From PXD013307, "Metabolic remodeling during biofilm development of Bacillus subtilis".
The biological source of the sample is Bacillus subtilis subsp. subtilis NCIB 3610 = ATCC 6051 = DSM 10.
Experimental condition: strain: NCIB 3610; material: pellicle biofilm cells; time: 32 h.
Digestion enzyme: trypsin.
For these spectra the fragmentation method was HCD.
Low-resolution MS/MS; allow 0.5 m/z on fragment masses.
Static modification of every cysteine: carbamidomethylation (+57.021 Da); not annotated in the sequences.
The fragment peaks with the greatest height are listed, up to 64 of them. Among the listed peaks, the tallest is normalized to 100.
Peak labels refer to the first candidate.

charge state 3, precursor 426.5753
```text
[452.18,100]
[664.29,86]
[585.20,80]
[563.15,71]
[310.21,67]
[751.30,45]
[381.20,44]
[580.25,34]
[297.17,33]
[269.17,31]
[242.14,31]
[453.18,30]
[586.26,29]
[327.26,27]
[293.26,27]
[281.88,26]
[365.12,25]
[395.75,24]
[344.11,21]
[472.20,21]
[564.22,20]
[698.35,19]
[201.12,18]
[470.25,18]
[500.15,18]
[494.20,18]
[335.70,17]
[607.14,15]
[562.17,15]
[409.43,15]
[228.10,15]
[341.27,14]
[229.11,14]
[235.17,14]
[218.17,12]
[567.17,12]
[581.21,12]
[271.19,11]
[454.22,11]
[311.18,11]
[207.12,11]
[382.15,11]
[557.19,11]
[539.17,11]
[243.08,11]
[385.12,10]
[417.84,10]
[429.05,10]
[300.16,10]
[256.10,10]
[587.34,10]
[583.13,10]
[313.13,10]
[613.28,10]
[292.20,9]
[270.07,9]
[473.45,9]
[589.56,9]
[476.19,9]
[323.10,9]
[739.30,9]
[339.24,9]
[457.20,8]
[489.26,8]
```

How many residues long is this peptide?
Residues: 11.

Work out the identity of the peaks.
310.21 is y2 +YK, 381.20 is y3 +A, 452.18 is y4 +A, 580.25 is y5 +Q, 242.14 is b2 +IK, 470.25 is b4 +VE, 585.20 is b5 +D, 293.26 is b5++, 698.35 is b6 +I, 382.15 is y3 iso1, 453.18 is y4 iso1, 581.21 is y5 iso1, 586.26 is b5 iso1

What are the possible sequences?
IKVEDIQAAYK
Match confidence: 99%

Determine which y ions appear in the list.
y2, y3, y4 and y5.

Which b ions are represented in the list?
b2, b4, b5 and b6.

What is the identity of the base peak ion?
m/z 452.18 is due to y4, that is, the last 4 residues (AAYK), charge 1+.